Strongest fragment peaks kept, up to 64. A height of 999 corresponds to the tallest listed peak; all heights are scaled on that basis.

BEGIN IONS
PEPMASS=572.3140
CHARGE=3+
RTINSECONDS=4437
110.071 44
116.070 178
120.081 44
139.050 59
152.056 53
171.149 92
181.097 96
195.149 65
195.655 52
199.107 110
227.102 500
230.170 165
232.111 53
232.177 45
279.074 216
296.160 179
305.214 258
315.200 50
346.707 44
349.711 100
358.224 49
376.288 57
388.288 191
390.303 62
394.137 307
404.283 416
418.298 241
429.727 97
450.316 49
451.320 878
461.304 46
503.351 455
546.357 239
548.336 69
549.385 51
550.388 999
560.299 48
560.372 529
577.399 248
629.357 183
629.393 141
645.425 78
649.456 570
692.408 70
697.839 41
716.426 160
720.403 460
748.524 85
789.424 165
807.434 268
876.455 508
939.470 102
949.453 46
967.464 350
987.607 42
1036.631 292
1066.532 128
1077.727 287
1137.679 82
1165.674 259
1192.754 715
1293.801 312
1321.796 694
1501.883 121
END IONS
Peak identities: {"116.070": "y1 +P", "394.137": "y3 +PT[+79.9663]", "418.298": "b1 +[+304.2071]-I", "546.357": "b2 +Q", "645.425": "b3 +V", "1077.727": "b4 +K[+304.2071]", "1192.754": "b5 +D", "1321.796": "b6 +E", "199.107": "y2-98", "279.074": "y2-18", "296.160": "y3-98", "1501.883": "b8-98", "390.303": "a1", "1293.801": "a6", "305.214": "tag ion"}
Ranked matches:
- [+304.2071]-IQVK[+304.2071]DEPT[+79.9663]P - confident, 99%
Theoretical neutral mass: 1713.9199 Da | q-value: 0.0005 | Source protein: Dehydrogenase/reductase SDR family member 13 (Dhrs13, Q5SS80) | Position in protein: 368-376 | Observed mass: 1713.920 Da | Order taken from the database: P7-T8
Apparently also in the isolation window: [+304.2071]-VVGC[+57.0215]SC[+57.0215]VVVK[+304.2071], charge 3, m/z 572.33; its peaks: y1 451.320, b2 503.351, y2 550.388, b3 560.372, y3 649.456, b4 720.403, y4 748.524, b5 807.434, b6 967.464, b7 1066.532

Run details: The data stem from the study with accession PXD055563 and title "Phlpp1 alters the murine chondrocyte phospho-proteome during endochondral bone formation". The sample analysed here came from Mus musculus. The sample: material: chondrocytes; extract: phosphopeptide enriched (Fe-NTA); fraction: 02. Protein digestion was performed with trypsin. The instrument used was Orbitrap Fusion Lumos.